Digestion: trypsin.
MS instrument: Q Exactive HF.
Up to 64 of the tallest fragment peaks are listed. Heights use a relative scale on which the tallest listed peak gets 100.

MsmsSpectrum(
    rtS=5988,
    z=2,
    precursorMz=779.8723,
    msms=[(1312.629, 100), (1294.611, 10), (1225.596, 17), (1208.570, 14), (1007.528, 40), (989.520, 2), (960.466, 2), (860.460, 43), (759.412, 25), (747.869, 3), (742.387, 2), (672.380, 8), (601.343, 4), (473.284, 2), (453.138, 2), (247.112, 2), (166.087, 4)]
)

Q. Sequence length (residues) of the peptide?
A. The peptide is 13 residues long.

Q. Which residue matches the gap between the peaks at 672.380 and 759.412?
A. With a residue mass of 87.032, serine (S) matches the gap of 87.032.

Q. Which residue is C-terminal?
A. R, arginine.

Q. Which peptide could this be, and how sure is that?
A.
1) VM(+15.99)SW(+31.99)FTSAQNAIR	highly likely

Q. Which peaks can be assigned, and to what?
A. 247.112 (b2), 473.284 (y4), 601.343 (y5), 672.380 (y6), 742.387 (y7-NH3), 747.869 (precursor-CH4SO(2+)), 759.412 (y7), 860.460 (y8), 989.520 (y9-H2O), 1007.528 (y9), 1208.570 (y10-NH3), 1225.596 (y10), 1294.611 (y11-H2O), 1312.629 (y11)

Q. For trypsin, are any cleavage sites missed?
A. The peptide contains none.

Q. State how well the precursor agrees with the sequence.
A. theoretical_mz=779.8696; error=+3.5 ppm.

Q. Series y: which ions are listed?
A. y4, y5, y6, y7, y8, y9, y10 and y11.

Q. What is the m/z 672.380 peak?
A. m/z: 672.380 | Ion: y6 | Description: the last 6 residues (AQNAIR), charge 1+